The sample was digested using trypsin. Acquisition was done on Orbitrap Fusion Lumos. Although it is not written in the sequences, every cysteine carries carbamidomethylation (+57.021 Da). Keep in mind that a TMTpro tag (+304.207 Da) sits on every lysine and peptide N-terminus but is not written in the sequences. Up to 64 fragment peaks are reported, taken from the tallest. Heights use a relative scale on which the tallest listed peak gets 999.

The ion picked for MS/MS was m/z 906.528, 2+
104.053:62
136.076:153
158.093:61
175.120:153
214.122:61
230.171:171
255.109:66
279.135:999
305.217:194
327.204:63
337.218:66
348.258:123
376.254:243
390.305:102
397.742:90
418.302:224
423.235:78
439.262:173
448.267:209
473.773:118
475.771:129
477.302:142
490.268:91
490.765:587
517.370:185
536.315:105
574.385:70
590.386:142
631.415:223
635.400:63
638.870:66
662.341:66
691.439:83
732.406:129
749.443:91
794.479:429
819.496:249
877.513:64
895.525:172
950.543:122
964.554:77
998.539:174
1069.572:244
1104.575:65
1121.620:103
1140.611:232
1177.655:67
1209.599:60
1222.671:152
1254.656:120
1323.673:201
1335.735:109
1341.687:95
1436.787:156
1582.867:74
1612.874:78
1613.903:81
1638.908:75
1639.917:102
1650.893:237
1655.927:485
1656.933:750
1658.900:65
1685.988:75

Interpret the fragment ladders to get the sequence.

The neutral mass calculated from the precursor m/z 906.528 and charge 2+ is 1811.041 Da.

y ladder, read from the C-terminal end, beginning with water plus a proton (19.018):
y1 175.120: +156.102 = R
y3 423.235: +248.115 = possibly F + T (order not shown)
y4 536.315: +113.080 = L/I
y5 635.400: +99.085 = V
y6 749.443: +114.043 = N
y(n) 1121.620: +372.177 = possibly W + W
y(n) 1222.671: +101.051 = T
y(n) 1436.787: +214.116 = possibly L/I + T (order not shown)
Subtract the last y ion from the whole peptide (MH+): 375.26 = A with the terminal +304.21

Reading the b ions from the N-terminus, with a proton (1.007) as the start:
b1 376.254: +375.247 = A with the terminal +304.21
b2 477.302: +101.048 = T
b3 590.386: +113.084 = L/I
b4 691.439: +101.053 = T
b5 819.496: +128.057 = Q
b6 950.543: +131.047 = M
b8 1177.655: +227.112 = possibly L/I + N, or Q + V (order not shown)

Given the precursor mass, the b ion at 950.543 and the y ion at 749.443 break bonds that are 113.07 apart: L/I

What the steps support is ATLTQMLNVL[248.115]R; they leave the rest open. L = Leu or Ile.

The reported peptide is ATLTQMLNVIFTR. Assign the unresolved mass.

Gap 248.115 -> FT (248.116)
Whole peptide: calculated 1811.030 Da, measured 1811.041.

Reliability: almost certain
Ion assignments:
imm M 104.053
y1-NH3+ 158.093
y1+ 175.120
tag ion 305.217
internal LNV 327.204
a1+ 348.258
b1+ 376.254
y3+ 423.235
b2+ 477.302
y4+ 536.315
b3+ 590.386
y5+ 635.400
b4+ 691.439
y6-NH3+ 732.406
y6+ 749.443
b5+ 819.496
b6+ 950.543
y9-NH3+ 1104.575
y9+ 1121.620
b8+ 1177.655
y10+ 1222.671
y11+ 1335.735
y12+ 1436.787